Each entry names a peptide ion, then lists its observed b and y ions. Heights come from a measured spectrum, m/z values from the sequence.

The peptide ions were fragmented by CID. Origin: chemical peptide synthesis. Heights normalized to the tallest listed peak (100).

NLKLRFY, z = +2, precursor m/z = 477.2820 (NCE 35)
182.081 23 y1
228.134 5 b2
235.160 2 b4^2+
313.211 3 b5^2+
329.150 11 y2
363.719 22 y5^2+
386.745 7 b6^2+
420.261 16 y6^2+
469.313 100 b4
485.251 8 y3
598.335 39 y4
625.414 11 b5
726.430 40 y5
772.483 45 b6

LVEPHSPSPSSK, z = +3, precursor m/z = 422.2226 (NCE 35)
213.160 47 b2
288.661 4 b5^2+
301.661 4 y6^2+
332.177 11 b6^2+
342.202 8 b3
345.177 6 y7^2+
413.706 33 y8^2+
462.233 41 y9^2+
526.754 100 y10^2+
576.314 58 b5
602.314 13 y6
689.346 5 y7

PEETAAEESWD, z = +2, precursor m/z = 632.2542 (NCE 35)
227.103 2 b2
320.124 7 y2
356.145 6 b3
407.156 15 y3
457.193 7 b4
528.230 18 b5
536.199 61 y4
599.267 100 b6
665.241 80 y5
728.310 65 b7
736.278 20 y6
807.316 7 y7
857.352 35 b8
908.363 7 y8
944.384 13 b9
1130.464 4 b10

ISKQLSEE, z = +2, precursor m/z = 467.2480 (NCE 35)
148.060 19 y1
201.123 23 b2
277.103 8 y2
285.684 3 b5^2+
329.218 8 b3
364.135 47 y3
367.190 15 y6^2+
393.721 18 b7^2+
410.706 4 y7^2+
457.277 72 b4
477.219 5 y4
570.361 65 b5
605.278 12 y5
657.393 29 b6
733.373 100 y6
786.436 42 b7
820.405 71 y7

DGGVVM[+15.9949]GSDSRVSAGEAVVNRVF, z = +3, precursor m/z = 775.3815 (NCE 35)
329.146 3 b4
535.299 11 y4
575.249 3 b6
588.769 5 b12^2+
632.271 5 b7
634.367 18 y5
667.804 8 b14^2+
696.315 5 b15^2+
719.303 5 b8
733.436 11 y6
760.836 13 b16^2+
796.354 21 b17^2+
804.473 8 y7
845.889 34 b18^2+
846.937 5 y16^2+
875.448 8 y17^2+
895.423 21 b19^2+
933.515 5 y8
948.965 13 y18^2+
952.444 8 b20^2+
990.537 5 y9
998.499 21 y19^2+
1030.495 100 b21^2+
1080.029 55 b22^2+

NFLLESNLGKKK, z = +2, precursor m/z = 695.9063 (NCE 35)
262.119 27 b2
275.208 5 y2
375.203 77 b3
403.303 9 y3
452.267 5 y8^2+
460.324 18 y4
488.287 14 b4
508.809 14 y9^2+
558.806 9 b10^2+
565.351 64 y10^2+
573.408 27 y5
617.329 45 b5
622.854 18 b11^2+
638.885 86 y11^2+
687.451 100 y6
774.483 68 y7
818.404 14 b7
903.526 86 y8
931.488 23 b8
1016.610 95 y9
1116.605 9 b10
1129.694 41 y10
1244.700 55 b11

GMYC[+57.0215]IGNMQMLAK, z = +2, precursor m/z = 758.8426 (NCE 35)
218.150 3 y2
331.234 7 y3
352.133 4 b3
361.190 2 y6^2+
462.274 18 y4
503.265 2 y9^2+
512.163 8 b4
583.280 9 y10^2+
590.333 15 y5
625.247 29 b5
664.812 51 y11^2+
682.269 8 b6
721.374 12 y6
730.332 7 y12^2+
796.312 2 b7
835.416 16 y7
892.438 100 y8
927.352 6 b8
1005.522 27 y9
1055.411 4 b9
1165.553 13 y10
1186.451 7 b10
1299.535 16 b11
1328.616 2 y11
1370.572 15 b12

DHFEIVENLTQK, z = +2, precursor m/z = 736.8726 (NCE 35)
253.093 23 b2
275.171 3 y2
371.182 5 b6^2+
376.219 11 y3
400.162 19 b3
472.774 3 y8^2+
489.303 8 y4
529.204 23 b4
537.295 5 y9^2+
549.267 8 b9^2+
603.346 27 y5
610.830 2 y10^2+
642.288 37 b5
663.820 10 b11^2+
679.359 100 y11^2+
741.357 3 b6
831.457 55 y7
870.399 21 b7
944.541 40 y8
984.442 8 b8
1073.584 37 y9
1097.526 16 b9
1198.574 13 b10
1220.652 50 y10
1326.632 8 b11

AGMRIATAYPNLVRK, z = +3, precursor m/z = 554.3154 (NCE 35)
201.645 1 y3^2+
303.214 2 y2
315.208 2 y5^2+
351.192 2 b7^2+
363.735 69 y6^2+
386.710 6 b8^2+
402.282 11 y3
416.207 2 b4
445.266 17 y7^2+
468.242 6 b9^2+
480.785 6 y8^2+
515.366 16 y4
516.768 10 b10^2+
529.292 7 b5
531.309 6 y9^2+
573.790 2 b11^2+
600.329 5 b6
623.369 5 y11^2+
629.409 21 y5
630.332 11 b12^2+
679.866 3 b13^2+
701.376 9 b7
726.462 100 y6
757.917 11 b14^2+
766.940 8 y13^2+
772.413 60 b8
795.451 3 y14^2+
889.525 5 y7
935.477 49 b9
960.562 2 y8

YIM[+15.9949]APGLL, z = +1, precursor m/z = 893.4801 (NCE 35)
399.260 43 y4
424.190 12 b3
470.297 18 y5
495.227 27 b4
592.280 2 b5
617.333 13 y6
649.301 9 b6
762.385 100 b7

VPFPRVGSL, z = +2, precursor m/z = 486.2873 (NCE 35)
197.128 6 b2
314.692 1 y6^2+
344.197 7 b3
388.227 22 y7^2+
420.740 4 b8^2+
436.753 100 y8^2+
531.325 1 y5
628.378 38 y6
775.446 22 y7
840.473 2 b8
872.499 5 y8

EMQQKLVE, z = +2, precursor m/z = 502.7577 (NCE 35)
148.060 47 y1
247.129 59 y2
261.090 7 b2
360.213 7 y3
372.716 24 y6^2+
379.697 27 b6^2+
389.149 7 b3
429.231 75 b7^2+
438.236 5 y7^2+
488.308 31 y4
517.208 2 b4
616.366 27 y5
645.302 5 b5
744.425 24 y6
758.387 49 b6
857.455 100 b7

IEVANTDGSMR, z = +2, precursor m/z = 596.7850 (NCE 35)
175.119 1 y1
243.134 51 b2
306.159 3 y2
342.202 24 b3
390.669 1 y7^2+
393.191 3 y3
413.239 11 b4
450.213 13 y4
475.722 21 y9^2+
527.282 8 b5
540.243 7 y10^2+
565.240 23 y5
628.330 3 b6
666.288 23 y6
743.357 11 b7
780.331 53 y7
800.378 2 b8
851.368 65 y8
887.411 2 b9
950.436 100 y9
1018.451 2 b10
1079.479 3 y10